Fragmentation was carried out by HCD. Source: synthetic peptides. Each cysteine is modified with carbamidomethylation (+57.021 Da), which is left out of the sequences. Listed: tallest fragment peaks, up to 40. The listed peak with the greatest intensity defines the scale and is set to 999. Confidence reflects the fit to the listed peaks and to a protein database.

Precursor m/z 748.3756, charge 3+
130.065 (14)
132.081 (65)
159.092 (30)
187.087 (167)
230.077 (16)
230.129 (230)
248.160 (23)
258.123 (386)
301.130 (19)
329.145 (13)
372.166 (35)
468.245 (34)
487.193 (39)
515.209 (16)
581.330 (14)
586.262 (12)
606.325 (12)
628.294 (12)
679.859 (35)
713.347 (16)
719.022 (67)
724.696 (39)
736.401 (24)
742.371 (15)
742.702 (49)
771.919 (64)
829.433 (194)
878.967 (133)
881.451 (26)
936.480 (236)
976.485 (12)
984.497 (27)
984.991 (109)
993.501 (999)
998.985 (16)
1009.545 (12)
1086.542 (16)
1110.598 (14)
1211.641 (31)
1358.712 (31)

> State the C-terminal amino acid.
Lysine (K)

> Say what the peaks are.
y(2): 248.160
y(4): 468.245
y(5): 581.330
y(7): 881.451
y(8): 1009.545
y(9): 1110.598
y(10): 1211.641
y(10)++: 606.325
y(11): 1358.712
y(11)++: 679.859
y(12)++: 736.401
y(13)++: 771.919
y(14)++: 829.433
y(15)++: 878.967
y(16)++: 936.480
y(17)++: 993.501
y(18)++: 1086.542
y(18)+++: 724.696
b(2): 258.123
b(3): 372.166
b(4): 487.193
b(5): 586.262
y(17)-H2O++: 984.497
y(17)-NH3++: 984.991
a(2): 230.129
precursor-H2O+++: 742.371
precursor-NH3+++: 742.702
internal ND: 230.077
internal WN: 301.130
internal NDV: 329.145
immonium W: 159.092

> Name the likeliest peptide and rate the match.
AWNDVDALFTTKNWLGYTK
Probability correct: 99%